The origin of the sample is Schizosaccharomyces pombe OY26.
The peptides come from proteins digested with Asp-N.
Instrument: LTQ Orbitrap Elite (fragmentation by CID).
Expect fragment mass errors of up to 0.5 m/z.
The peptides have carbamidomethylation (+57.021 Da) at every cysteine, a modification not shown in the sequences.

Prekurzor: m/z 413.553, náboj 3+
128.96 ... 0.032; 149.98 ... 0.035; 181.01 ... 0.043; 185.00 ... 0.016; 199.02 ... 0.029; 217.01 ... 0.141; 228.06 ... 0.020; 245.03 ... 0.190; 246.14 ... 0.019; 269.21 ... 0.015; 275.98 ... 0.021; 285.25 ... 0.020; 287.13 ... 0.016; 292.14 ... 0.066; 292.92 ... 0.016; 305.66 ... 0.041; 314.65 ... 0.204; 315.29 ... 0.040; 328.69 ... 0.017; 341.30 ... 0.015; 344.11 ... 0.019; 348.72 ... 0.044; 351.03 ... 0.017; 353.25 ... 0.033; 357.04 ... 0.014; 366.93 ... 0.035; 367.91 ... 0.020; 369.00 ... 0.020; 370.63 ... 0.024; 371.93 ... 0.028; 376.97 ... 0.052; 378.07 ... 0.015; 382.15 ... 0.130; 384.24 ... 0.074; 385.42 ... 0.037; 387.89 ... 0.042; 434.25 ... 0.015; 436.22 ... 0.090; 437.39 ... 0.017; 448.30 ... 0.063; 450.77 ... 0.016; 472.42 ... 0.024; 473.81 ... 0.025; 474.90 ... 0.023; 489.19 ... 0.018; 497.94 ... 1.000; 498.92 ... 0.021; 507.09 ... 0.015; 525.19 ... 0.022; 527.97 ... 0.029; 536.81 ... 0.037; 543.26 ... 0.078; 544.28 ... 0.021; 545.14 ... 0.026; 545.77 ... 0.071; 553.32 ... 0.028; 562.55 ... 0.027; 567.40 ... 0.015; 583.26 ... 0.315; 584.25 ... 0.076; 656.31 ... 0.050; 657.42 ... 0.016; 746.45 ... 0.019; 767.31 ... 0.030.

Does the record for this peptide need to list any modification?
None to report.

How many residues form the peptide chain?
Length: 11 residues.

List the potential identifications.
DEVKAIFKSAM, high, 99%

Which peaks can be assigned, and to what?
149.98 y1, 217.01 a2, 245.03 b2, 292.14 y5^2, 348.72 y6^2, 384.24 y7^2, 436.22 y4, 437.39 y4+i, 448.30 y8^2, 497.94 y9^2, 525.19 b5-H2O, 543.26 b5, 544.28 b5+i, 583.26 y5, 584.25 y5+i, 656.31 b6, 657.42 b6+i, 767.31 y7

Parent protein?
Alcohol dehydrogenase 4 (adh4, Q09669), residues 412 to 422.

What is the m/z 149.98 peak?
m/z: 149.98 | Ion: y1 | Description: the last residue (M), charge 1+

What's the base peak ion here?
The signal at m/z 497.94 is annotated y9^2: the last 9 residues (VKAIFKSAM), charge 2+.

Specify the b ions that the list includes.
b2, b5 and b6.